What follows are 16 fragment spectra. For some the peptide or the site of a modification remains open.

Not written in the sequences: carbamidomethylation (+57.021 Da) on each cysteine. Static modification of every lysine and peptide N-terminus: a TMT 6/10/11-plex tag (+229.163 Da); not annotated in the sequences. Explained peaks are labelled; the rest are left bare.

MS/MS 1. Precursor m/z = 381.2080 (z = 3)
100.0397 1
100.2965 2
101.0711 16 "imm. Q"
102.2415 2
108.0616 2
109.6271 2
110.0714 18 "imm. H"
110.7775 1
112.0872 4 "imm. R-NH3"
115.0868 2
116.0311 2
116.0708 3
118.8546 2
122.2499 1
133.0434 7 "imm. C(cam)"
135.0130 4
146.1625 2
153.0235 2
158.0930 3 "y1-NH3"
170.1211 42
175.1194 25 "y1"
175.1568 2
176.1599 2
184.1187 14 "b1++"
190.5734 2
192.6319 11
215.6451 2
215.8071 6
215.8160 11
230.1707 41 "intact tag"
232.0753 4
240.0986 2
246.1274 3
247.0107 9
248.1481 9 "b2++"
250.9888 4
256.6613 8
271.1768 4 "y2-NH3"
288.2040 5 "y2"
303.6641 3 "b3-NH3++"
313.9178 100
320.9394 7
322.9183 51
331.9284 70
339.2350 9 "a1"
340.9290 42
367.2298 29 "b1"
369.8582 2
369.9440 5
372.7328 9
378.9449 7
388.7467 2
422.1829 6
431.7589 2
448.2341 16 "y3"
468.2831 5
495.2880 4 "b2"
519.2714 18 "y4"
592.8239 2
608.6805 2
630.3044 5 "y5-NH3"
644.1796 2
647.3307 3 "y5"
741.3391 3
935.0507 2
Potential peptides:
  HQQACLR, probability 90%

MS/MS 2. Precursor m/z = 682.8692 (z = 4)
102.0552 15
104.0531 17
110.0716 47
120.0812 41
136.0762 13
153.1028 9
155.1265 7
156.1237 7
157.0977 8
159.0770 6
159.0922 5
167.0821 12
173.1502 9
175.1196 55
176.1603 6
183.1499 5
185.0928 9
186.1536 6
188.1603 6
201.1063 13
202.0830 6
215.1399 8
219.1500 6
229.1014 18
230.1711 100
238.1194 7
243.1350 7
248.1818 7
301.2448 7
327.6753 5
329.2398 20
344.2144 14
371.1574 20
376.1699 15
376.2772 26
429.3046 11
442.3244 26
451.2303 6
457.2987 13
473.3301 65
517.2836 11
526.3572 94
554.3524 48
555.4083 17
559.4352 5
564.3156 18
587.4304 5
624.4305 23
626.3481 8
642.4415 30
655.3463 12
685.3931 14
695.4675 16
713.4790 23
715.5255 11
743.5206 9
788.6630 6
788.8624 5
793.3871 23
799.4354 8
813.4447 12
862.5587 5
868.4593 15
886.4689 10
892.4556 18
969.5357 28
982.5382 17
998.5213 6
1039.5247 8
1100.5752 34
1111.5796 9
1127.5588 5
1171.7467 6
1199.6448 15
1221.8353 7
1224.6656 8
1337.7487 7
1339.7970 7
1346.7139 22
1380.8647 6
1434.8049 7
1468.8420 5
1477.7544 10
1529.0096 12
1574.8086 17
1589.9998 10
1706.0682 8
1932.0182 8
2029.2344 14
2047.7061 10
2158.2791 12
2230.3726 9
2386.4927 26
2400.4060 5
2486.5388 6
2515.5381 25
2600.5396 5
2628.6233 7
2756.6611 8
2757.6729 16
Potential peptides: none found

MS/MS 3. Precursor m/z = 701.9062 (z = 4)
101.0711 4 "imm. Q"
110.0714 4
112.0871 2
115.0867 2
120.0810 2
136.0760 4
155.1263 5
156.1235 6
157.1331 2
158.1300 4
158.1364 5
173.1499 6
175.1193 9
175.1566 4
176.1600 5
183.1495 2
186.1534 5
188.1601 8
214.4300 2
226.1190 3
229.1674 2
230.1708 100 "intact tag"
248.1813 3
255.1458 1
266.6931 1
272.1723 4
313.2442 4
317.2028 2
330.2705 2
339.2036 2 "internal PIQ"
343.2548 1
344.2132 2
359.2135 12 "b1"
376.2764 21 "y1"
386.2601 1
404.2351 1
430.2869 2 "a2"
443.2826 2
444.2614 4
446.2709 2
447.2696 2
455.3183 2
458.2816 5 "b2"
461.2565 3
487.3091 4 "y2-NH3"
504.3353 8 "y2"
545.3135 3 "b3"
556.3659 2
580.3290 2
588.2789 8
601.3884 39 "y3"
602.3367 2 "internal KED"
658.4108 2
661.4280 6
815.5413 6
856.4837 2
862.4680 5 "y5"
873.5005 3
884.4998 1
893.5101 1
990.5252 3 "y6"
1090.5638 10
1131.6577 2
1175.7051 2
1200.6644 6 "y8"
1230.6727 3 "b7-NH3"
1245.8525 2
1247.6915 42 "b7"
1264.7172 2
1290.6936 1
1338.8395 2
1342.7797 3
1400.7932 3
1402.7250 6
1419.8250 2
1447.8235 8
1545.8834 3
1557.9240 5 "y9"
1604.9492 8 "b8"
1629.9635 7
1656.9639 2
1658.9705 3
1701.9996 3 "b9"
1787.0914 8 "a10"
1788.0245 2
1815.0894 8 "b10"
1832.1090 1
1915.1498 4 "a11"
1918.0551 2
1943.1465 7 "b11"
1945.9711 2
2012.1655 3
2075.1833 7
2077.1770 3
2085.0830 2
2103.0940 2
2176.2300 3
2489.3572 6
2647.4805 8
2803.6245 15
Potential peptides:
  EVSTKEDKPIQCTPQK, probability 99%

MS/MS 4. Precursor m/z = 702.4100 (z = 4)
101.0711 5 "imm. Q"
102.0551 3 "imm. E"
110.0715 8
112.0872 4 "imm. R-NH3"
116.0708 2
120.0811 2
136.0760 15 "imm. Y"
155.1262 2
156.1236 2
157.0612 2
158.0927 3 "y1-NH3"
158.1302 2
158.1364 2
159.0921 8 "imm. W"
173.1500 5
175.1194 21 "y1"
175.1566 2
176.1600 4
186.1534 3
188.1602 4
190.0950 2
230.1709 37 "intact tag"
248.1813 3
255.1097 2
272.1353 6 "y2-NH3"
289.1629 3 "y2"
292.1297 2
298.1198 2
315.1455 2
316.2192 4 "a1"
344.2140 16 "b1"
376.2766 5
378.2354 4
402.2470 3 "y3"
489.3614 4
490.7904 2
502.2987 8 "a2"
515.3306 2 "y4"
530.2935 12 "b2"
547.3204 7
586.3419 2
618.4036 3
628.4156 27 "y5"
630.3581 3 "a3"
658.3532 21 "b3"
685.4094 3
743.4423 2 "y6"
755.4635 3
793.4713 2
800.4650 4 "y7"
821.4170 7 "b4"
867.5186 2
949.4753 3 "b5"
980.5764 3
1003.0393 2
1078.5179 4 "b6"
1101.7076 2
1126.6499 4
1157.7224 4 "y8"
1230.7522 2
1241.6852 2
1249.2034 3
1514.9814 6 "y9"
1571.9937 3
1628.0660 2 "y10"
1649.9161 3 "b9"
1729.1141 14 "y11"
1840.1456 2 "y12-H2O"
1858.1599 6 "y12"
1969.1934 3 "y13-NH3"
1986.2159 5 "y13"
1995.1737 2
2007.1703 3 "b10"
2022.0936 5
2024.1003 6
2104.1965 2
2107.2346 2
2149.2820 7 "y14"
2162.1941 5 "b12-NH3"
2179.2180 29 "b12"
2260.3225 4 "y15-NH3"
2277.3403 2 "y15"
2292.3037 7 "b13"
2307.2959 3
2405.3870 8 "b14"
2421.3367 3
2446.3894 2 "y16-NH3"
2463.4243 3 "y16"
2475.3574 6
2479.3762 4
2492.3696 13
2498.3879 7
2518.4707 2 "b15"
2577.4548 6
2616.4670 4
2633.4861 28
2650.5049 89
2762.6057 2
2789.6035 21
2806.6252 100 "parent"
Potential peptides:
  NWQYQETIKKGDLLLNR, probability 99%

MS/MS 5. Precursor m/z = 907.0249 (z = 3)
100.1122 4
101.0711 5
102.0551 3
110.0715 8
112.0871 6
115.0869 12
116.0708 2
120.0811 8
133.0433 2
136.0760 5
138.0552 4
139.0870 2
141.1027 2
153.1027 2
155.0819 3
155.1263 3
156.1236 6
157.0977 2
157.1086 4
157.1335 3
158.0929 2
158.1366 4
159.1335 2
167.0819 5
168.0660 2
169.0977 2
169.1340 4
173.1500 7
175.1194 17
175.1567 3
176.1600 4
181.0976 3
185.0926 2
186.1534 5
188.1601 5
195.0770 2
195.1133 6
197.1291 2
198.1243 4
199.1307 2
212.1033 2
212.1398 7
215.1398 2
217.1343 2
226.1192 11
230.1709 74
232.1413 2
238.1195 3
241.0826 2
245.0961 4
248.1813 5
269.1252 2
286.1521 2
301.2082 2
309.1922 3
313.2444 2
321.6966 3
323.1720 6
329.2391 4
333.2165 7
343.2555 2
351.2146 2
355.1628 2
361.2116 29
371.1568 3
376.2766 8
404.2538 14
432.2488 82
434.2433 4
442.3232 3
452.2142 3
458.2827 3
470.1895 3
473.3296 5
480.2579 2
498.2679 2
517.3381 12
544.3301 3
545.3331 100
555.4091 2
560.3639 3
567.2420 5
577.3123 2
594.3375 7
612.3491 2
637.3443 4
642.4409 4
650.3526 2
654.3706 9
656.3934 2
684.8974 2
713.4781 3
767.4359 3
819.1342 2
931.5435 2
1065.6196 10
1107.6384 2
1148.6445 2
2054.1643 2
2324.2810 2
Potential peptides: none found

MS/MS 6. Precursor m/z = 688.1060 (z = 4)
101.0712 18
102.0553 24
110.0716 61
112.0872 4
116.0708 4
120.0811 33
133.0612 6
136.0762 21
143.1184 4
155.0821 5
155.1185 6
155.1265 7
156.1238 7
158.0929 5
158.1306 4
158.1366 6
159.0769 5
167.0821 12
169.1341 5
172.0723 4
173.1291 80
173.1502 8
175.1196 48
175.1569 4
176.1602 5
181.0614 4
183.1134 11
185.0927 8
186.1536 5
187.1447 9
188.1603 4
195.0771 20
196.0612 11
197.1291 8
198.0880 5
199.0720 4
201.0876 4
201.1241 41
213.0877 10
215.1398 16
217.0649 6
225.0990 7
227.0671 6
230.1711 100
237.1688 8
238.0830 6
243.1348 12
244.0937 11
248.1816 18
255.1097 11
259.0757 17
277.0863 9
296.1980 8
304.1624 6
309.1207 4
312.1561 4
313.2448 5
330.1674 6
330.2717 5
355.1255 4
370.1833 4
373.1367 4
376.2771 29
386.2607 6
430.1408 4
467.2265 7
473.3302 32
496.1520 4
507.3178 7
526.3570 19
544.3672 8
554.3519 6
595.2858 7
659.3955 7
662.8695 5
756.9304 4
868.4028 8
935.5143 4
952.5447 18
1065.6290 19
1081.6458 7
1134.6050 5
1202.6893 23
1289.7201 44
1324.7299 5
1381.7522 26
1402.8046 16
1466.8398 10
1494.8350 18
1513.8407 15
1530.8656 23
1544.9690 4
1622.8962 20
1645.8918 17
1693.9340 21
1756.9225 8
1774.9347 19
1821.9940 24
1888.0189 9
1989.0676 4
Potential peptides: no reliable match

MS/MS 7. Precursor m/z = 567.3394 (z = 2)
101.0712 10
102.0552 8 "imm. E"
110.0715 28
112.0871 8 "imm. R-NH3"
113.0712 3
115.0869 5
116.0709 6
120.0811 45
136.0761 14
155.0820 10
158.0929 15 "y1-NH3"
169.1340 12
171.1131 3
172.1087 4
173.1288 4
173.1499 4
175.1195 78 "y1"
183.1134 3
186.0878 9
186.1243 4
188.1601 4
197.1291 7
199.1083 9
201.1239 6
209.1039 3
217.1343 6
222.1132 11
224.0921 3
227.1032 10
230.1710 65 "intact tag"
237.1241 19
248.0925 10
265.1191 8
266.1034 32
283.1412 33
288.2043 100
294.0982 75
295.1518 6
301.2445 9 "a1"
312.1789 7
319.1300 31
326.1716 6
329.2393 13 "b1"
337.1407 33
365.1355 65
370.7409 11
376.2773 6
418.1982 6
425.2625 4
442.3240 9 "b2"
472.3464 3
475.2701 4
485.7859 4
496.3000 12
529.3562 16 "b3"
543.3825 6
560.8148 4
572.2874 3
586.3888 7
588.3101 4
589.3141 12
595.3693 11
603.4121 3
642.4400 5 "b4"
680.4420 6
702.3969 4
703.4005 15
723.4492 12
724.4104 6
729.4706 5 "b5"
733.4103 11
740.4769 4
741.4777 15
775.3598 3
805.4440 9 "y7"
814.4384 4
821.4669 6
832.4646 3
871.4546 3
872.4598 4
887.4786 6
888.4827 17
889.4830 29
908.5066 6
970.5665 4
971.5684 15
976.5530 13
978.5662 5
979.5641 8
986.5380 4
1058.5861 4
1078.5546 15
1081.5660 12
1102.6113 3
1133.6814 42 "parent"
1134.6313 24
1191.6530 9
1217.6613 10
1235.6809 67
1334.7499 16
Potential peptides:
  VLSISTER, probability 75%

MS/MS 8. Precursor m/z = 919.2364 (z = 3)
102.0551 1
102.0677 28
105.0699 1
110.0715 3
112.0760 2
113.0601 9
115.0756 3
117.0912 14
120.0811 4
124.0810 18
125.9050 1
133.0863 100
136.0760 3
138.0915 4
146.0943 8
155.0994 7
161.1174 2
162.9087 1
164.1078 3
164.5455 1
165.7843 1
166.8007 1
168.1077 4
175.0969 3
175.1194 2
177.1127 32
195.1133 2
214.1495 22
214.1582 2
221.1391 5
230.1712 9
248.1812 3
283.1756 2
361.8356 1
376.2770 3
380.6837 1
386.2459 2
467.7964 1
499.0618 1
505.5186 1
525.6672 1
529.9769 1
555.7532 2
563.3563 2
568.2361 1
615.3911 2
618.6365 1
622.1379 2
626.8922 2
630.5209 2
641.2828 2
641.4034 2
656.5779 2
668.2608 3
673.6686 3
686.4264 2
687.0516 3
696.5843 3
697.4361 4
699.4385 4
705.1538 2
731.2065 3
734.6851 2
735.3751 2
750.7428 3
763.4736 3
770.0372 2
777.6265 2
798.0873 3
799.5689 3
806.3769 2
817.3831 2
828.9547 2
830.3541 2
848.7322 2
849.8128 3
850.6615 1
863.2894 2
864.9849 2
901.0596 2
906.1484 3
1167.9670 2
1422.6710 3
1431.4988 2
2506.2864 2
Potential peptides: no peptide assigned

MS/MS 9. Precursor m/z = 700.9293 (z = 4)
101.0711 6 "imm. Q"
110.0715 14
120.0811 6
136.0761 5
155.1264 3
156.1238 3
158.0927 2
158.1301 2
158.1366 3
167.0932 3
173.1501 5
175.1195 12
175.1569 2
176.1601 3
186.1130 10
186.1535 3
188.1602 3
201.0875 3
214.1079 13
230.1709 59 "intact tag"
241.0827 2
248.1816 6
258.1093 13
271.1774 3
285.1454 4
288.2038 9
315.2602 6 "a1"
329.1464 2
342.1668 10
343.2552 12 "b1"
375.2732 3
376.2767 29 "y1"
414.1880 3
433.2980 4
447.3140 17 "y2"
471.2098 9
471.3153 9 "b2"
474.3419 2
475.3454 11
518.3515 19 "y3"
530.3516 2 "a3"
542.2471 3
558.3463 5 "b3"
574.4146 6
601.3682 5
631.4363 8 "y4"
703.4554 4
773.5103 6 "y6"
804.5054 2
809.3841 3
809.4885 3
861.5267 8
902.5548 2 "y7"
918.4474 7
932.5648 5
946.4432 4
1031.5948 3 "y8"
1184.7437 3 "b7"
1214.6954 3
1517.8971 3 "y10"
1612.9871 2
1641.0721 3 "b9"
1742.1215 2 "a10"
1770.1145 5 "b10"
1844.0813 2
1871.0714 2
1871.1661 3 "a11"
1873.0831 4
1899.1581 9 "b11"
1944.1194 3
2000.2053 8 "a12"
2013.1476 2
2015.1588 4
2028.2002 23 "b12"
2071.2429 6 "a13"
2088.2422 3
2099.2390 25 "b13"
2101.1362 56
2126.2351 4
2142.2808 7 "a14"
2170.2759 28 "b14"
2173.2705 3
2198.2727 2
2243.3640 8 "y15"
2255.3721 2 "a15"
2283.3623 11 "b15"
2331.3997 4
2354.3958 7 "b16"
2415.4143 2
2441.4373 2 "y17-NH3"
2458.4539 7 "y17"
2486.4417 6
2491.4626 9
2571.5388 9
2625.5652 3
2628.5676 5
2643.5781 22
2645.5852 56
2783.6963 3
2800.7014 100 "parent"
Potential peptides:
  LQSPATKVKEEEAALAAK, probability 99%

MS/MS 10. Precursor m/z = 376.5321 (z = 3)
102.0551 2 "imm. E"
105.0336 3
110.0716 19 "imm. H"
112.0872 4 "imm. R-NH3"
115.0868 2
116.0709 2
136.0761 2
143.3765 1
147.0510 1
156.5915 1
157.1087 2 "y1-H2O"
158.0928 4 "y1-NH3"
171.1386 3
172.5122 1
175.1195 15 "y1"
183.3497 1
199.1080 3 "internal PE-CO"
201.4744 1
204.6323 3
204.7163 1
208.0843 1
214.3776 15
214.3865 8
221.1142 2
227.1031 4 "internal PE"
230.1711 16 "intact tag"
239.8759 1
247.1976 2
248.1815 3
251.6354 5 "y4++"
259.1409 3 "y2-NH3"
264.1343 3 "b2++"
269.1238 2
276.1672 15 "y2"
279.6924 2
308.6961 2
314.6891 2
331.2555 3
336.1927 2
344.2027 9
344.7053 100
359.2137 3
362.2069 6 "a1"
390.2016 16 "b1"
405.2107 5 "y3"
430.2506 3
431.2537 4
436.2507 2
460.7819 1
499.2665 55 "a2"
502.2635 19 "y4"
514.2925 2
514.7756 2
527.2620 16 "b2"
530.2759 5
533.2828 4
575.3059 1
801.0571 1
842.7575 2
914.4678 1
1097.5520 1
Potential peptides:
  CHVPETR, probability 90%

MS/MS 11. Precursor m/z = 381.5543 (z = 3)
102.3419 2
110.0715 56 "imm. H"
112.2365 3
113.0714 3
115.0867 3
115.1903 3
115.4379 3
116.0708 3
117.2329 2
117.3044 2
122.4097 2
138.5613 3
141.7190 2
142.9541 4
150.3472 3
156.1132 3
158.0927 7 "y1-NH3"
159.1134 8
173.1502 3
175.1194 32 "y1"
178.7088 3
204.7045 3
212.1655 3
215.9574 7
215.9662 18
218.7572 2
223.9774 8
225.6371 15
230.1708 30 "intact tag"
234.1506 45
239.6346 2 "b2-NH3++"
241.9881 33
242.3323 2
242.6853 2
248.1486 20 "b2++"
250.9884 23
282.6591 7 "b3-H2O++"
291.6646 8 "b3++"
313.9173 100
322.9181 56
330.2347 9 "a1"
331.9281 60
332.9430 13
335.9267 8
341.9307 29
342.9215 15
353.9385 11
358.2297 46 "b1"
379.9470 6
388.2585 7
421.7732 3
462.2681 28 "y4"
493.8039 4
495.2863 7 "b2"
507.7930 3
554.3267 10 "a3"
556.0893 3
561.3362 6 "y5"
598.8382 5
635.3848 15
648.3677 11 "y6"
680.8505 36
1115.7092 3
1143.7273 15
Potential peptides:
  QHSVSSIR, probability 65%

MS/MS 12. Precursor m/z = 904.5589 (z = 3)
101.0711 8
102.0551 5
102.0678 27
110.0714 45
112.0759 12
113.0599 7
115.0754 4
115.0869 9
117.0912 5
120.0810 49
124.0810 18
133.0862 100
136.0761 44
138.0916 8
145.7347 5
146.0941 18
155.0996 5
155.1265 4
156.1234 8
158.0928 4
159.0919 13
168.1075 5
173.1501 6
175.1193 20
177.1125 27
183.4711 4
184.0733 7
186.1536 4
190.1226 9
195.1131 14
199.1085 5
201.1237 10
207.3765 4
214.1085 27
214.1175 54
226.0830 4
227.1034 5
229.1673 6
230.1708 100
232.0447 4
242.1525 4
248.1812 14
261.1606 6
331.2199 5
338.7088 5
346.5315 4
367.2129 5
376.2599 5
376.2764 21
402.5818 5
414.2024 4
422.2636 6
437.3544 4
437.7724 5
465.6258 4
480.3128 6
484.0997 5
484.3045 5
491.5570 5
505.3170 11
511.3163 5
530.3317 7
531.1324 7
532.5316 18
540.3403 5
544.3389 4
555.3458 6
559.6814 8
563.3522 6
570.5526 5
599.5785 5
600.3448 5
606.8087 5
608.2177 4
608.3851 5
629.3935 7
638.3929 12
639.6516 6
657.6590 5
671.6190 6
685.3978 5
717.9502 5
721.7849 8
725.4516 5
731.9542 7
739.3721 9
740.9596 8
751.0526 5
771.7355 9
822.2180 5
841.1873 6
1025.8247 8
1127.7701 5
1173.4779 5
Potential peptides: unassigned

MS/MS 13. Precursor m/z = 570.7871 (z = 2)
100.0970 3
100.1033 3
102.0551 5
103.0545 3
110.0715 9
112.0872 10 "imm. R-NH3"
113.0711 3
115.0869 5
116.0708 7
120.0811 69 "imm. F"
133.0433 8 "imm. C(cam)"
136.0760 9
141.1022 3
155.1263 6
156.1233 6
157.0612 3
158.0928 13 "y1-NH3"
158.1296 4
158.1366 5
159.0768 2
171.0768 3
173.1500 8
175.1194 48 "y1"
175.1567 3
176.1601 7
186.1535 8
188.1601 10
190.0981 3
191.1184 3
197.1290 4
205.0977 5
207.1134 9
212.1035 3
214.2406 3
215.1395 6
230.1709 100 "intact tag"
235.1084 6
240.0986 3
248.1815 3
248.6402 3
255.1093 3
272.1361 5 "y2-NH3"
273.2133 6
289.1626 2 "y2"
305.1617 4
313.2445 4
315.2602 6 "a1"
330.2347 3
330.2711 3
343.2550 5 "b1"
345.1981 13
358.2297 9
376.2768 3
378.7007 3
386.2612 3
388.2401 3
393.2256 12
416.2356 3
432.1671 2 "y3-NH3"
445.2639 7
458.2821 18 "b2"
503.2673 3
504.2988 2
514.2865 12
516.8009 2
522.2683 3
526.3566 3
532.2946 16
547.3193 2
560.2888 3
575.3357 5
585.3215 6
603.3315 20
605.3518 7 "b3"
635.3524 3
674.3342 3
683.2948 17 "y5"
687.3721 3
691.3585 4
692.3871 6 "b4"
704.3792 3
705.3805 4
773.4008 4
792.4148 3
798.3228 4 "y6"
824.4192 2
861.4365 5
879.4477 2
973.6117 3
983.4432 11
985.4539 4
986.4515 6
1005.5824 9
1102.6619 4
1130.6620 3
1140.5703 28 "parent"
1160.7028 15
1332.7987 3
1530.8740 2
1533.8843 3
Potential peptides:
  LDFSCNR, probability 70%

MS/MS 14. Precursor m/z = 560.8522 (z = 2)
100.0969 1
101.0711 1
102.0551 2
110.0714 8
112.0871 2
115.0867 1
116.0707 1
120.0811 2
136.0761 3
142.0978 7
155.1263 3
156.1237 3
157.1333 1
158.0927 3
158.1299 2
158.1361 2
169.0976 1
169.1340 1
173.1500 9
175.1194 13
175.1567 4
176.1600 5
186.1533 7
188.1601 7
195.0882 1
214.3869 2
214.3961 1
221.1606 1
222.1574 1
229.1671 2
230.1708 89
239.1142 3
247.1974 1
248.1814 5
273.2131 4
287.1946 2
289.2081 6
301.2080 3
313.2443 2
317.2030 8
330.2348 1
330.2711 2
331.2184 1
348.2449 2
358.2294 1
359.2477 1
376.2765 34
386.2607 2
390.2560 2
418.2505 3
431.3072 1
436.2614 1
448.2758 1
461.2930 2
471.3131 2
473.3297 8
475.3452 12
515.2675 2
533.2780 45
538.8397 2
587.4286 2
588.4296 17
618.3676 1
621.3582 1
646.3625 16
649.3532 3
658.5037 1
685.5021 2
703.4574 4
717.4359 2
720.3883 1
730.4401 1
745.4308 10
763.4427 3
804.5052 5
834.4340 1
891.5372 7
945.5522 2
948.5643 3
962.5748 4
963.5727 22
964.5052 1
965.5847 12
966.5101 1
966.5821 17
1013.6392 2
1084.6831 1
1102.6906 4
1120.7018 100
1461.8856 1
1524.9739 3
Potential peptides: unassigned

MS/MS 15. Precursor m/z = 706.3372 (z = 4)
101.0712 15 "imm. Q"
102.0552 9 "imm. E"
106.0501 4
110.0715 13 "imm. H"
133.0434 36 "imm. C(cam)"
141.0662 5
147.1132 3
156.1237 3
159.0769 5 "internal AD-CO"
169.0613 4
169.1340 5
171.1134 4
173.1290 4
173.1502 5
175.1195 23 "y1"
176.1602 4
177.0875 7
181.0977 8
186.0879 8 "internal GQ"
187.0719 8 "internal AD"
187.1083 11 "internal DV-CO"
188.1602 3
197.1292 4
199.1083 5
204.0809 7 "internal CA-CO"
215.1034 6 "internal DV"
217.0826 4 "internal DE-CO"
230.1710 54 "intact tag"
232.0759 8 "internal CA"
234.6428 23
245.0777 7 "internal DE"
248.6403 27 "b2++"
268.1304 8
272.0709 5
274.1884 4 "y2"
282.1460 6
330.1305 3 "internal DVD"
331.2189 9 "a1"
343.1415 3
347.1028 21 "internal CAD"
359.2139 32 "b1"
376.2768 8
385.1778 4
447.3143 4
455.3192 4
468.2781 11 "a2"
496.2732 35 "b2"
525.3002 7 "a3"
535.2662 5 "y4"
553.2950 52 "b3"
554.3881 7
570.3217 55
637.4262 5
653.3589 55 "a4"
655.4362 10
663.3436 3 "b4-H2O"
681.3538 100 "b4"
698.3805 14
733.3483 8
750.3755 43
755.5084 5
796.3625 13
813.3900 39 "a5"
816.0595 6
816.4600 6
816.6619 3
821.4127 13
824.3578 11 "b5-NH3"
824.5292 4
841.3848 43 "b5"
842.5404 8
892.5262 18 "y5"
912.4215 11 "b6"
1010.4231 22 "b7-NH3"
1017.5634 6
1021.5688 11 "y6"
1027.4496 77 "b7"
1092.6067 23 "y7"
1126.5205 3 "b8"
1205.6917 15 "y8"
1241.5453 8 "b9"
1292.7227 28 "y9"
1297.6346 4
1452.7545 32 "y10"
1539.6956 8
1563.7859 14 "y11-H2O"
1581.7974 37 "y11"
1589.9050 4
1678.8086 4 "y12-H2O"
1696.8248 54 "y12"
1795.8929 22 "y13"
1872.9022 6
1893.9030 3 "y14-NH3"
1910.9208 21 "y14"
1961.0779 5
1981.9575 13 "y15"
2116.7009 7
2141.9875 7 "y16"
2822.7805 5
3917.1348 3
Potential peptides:
  EHGQCADVDECSLAEKTCVR, probability 99%

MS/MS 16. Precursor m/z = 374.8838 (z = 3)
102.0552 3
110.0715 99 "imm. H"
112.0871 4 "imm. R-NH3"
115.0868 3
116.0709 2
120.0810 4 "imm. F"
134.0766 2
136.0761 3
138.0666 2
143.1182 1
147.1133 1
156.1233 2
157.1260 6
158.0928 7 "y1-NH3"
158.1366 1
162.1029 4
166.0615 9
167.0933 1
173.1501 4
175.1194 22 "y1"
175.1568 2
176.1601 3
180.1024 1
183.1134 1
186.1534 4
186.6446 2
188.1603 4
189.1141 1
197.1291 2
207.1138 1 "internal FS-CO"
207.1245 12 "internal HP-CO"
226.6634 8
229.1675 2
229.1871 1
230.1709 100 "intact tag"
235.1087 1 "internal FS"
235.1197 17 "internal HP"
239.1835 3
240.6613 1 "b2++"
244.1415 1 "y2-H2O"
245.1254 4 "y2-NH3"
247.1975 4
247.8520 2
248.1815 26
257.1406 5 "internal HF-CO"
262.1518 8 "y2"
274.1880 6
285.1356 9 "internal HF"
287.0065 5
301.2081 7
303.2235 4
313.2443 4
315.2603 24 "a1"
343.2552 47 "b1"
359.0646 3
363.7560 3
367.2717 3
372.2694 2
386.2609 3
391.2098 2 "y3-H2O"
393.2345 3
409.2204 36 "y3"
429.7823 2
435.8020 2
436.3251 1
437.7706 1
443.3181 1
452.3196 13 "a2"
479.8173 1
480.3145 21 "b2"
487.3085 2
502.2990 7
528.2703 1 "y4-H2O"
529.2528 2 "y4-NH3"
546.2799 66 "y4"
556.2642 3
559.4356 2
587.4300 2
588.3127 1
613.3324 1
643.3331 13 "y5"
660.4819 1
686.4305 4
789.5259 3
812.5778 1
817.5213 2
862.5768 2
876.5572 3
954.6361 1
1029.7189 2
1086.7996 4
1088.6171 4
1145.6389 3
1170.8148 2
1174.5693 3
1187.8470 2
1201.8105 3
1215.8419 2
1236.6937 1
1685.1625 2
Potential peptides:
  LHPHFSR, probability 90%

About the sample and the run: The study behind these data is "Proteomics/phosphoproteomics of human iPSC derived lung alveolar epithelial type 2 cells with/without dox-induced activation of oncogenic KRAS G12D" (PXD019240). The specimen is from Homo sapiens. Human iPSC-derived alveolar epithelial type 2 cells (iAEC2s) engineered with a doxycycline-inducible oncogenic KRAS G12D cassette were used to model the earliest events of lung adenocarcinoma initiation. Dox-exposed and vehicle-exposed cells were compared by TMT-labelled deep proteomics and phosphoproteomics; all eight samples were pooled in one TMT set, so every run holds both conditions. The proteins were cleaved with trypsin. Instrument: Q Exactive HF-X. Charge deconvolution was applied to those fragments whose charge was readable.